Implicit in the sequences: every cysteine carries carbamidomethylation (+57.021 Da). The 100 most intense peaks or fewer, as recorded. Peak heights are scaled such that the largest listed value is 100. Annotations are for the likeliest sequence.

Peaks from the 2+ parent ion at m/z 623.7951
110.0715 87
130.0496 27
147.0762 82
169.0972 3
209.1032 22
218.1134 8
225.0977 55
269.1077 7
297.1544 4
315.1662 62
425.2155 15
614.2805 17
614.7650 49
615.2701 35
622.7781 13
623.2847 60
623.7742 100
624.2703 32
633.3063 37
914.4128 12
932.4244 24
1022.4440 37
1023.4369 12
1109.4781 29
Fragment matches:
147.0762  y1 +Q
218.1134  y2 +A
315.1662  y3 +P
614.2805  y6 +PDS
209.1032  b2 +AH
633.3063  b6
932.4244  b9 +PDS
130.0496  y1-NH3
297.1544  y3-H2O
914.4128  b9-H2O
169.0972  internal-PA
425.2155  internal-PAQQ
110.0715  imm(H)
Sequence: AHPAQQPDSPAQ
Assignment confidence: 90%
Mods: none
Molecular formula: C52H79N17O19
Theoretical neutral mass: 1245.5738 Da
Explained intensity: 48%
Source protein: Maleylacetoacetate isomerase (hmgC, Q88E49)
Protein positions: 199-210
Residues whose order the peaks leave open: A1-H2, P3-Q6, P7-S9

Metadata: Sample origin: Pseudomonas putida KT2440. Sample details: strain: PaW85 (KT2440 isogenic); material: whole cells; genotype: truA deletion; medium: M9 glucose + casamino acids; time: mid-log phase. Peptides were produced with trypsin as the protease. The instrument in this experiment was LTQ Orbitrap XL.